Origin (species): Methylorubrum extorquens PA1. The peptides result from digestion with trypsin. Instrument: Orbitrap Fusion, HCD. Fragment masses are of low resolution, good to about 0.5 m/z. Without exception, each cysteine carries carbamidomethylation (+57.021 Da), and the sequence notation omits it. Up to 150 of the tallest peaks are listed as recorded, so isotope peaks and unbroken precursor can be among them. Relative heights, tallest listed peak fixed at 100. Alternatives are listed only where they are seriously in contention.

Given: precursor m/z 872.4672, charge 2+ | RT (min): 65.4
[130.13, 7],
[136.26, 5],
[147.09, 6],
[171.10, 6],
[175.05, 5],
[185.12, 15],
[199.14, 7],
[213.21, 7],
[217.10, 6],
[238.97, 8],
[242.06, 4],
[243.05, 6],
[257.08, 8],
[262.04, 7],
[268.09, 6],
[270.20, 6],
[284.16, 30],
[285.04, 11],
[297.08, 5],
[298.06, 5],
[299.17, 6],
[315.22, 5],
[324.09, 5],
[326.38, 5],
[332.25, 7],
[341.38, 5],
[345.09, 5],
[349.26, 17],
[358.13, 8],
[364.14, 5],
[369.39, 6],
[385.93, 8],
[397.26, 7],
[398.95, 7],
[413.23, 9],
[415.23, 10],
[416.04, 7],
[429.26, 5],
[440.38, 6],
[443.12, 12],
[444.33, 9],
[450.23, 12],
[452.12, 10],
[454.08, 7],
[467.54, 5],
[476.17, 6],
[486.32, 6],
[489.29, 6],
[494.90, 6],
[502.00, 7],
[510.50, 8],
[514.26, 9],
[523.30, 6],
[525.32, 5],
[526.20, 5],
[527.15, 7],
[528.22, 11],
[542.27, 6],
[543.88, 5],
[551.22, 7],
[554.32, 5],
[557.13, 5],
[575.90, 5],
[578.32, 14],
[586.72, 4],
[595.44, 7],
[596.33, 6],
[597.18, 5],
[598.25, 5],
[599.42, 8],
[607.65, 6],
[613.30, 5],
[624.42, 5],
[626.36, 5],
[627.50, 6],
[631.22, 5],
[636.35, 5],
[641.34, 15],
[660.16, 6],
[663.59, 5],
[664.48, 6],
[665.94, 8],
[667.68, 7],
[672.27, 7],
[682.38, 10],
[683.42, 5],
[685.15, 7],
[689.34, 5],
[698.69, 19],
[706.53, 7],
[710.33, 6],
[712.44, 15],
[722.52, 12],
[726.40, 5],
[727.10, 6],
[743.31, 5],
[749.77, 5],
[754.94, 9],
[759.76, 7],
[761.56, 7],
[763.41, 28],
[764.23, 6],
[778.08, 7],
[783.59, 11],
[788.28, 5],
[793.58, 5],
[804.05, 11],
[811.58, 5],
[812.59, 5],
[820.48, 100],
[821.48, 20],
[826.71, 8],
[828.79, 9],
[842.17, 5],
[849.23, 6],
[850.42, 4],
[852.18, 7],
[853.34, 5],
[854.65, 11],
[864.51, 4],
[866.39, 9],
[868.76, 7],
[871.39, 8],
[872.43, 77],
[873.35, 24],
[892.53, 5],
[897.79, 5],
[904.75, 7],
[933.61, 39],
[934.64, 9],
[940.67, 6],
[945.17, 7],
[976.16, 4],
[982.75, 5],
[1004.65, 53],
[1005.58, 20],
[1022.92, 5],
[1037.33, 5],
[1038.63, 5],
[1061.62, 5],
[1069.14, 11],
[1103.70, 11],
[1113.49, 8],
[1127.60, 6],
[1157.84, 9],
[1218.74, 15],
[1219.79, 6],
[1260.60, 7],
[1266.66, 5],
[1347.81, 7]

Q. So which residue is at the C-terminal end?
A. Arginine, symbol R.

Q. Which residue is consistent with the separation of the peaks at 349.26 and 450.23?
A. The peaks are 100.97 apart, matching threonine (T) with residue mass 101.05.

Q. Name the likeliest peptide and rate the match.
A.
* ALVIEDVAIGGQAGTSSR | secure, 99%

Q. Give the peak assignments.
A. 185.12 b2, 284.16 b3, 349.26 y3, 369.39 a4, 397.26 b4, 450.23 y4, 489.29 y5-H2O, 578.32 y6, 641.34 b6, 689.34 y7-NH3, 706.53 y7, 712.44 a7, 722.52 b7-H2O, 763.41 y8, 764.23 y8 isotope, 783.59 a8, 793.58 b8-H2O, 811.58 b8, 820.48 y9, 821.48 y9 isotope, 933.61 y10, 934.64 y10 isotope, 1004.65 y11, 1005.58 y11 isotope, 1038.63 b11, 1103.70 y12, 1218.74 y13

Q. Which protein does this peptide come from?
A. Thioredoxin reductase (KEC54_25210, A0AAX3WDQ8), residues 251 to 268; number of other genes with the same peptide: 2.

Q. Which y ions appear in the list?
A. y3, y4, y6, y7, y8, y9, y10, y11, y12 and y13.

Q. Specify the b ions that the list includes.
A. b2, b3, b4, b6, b8 and b11.